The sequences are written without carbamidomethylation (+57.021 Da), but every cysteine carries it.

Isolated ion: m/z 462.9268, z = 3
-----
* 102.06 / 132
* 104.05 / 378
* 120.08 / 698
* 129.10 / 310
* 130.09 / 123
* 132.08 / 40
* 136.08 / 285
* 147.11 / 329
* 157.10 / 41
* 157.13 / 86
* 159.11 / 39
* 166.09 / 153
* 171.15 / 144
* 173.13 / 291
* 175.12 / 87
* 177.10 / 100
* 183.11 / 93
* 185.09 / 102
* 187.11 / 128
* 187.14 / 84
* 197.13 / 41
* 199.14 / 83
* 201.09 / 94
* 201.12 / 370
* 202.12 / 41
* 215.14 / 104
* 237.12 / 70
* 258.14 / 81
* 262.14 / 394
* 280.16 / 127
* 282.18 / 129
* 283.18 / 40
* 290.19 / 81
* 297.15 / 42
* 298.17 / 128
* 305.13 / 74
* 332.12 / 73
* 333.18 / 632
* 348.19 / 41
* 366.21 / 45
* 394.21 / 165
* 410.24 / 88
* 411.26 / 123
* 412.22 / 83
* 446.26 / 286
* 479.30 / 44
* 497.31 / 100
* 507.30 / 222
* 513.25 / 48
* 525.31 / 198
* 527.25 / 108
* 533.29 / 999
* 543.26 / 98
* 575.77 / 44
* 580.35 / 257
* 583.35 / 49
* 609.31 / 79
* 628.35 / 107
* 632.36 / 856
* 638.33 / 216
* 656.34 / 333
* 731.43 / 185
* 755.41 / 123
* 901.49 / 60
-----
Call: PSIIGGMVVSIADK
ID confidence: confident
Chemical formula: C61H107N15O19S | Cleavages seen: 10 of 13 | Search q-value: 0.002 | Organism: Psylliodes chrysocephalus | Cleavage: one end was not made by the enzyme | Stretches of unproven order: P1-S2, G5-M7
Fragment annotation:
- 147.11: y1
- 262.14: y2
- 333.18: y3
- 446.26: y4
- 533.29: y5
- 632.36: y6
- 731.43: y7
- 366.21: y7 2+
- 185.09: b2
- 298.17: b3
- 411.26: b4
- 656.34: b7
- 755.41: b8
- 129.10: y1-H2O
- 130.09: y1-NH3
- 258.14: y5-H2O 2+
- 901.49: y9-H2O
- 280.16: b3-H2O
- 507.30: b6-H2O
- 638.33: b7-H2O
- 157.10: a2
- 628.35: a7
- 159.11: VS-CO internal
- 171.15: VV-CO internal
- 173.13: SI-CO internal
- 183.11: SI-H2O internal
- 187.11: VS internal
- 199.14: VV internal
- 201.12: SI internal
- 104.05: Imm-M

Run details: The material is from Psylliodes chrysocephalus. Conditions of this sample: material: whole body, adult females (pool of 4). Protease for the digest: trypsin. Which instrument and fragmentation? Q Exactive and HCD.